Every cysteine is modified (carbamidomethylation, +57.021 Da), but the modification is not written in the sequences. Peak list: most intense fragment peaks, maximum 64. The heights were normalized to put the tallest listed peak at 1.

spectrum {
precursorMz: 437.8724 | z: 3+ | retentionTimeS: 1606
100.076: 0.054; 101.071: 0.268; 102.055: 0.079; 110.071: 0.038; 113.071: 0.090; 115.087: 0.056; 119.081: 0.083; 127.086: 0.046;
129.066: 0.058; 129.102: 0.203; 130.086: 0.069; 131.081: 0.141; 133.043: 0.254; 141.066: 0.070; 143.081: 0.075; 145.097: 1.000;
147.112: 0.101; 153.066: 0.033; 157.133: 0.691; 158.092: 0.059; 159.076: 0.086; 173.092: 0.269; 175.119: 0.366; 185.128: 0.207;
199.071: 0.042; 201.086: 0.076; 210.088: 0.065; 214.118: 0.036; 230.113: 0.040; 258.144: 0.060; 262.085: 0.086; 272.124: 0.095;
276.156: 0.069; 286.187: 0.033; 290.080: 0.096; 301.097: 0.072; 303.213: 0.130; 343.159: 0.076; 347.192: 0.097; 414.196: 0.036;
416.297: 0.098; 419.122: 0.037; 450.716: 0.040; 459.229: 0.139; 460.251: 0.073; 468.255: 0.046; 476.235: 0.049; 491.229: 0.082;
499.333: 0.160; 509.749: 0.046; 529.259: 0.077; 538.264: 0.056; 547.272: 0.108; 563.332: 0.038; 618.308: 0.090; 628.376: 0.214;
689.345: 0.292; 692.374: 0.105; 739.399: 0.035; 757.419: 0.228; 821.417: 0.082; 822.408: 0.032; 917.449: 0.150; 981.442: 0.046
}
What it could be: {"TAGTCEEM[+15.9949]IKR": "50%", "TAGTCEEM[+15.9949]LKR": "50%"}
Leucine and isoleucine cannot be told apart here.
Identified fragments for the first candidate:
Imm-E	102.055
Imm-C(cam)	133.043
a2	145.097
y1-NH3	158.092
b2	173.092
y1	175.119
b3	230.113
y2-NH3	286.187
y2	303.213
y3	416.297
int. CEE	419.122
y7-CH4SO 2+	459.229
y7 2+	491.229
y4-CH4SO	499.333
y4	563.332
y5-CH4SO	628.376
y5	692.374
y6-CH4SO	757.419
y6	821.417
y7-CH4SO	917.449
y7	981.442

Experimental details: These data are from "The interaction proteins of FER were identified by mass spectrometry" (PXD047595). The sample comes from Arabidopsis thaliana. Digest: trypsin. The fragmentation method was HCD, and the measurements were made on Q Exactive Plus.